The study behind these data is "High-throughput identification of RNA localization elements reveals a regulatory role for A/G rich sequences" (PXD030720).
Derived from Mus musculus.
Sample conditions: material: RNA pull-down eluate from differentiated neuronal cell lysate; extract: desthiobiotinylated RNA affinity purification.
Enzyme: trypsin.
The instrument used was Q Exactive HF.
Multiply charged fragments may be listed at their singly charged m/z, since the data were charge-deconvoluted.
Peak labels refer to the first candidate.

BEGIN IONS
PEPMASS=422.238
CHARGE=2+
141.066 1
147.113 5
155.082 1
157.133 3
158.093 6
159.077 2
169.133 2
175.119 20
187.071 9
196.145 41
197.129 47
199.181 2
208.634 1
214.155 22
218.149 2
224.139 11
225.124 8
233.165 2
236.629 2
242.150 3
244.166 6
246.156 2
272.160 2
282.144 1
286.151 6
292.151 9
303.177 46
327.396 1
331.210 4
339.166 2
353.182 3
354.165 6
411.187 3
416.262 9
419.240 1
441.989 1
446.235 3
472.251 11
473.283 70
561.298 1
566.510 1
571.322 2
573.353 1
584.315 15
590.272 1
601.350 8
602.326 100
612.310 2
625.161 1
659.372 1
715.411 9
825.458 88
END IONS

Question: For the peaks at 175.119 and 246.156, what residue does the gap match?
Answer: The gap amounts to 71.037; the matching residue is alanine (A) at residue mass 71.037.

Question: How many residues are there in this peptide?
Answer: It has 8 residues.

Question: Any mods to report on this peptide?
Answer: No modification to report.

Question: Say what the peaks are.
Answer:
y1 +R 175.12
y2 +A 246.16
y3 +G 303.18
y4 +L 416.26
y4++ 208.63
y5 +G 473.28
y6 +E 602.33
y7 +I 715.41
b2 +QI 242.15
y1-NH3 158.09
y3-NH3 286.15
y6-H2O 584.32
b2-H2O 224.14
b2-NH3 225.12
b3-H2O 353.18
b3-NH3 354.17
b4-NH3 411.19
a2 214.16
int. EG-CO 159.08
int. EG 187.07

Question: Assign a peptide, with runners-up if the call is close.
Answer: QIEGLGAR
P(correct): 0.99
Close rivals: none

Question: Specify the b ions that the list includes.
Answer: b2.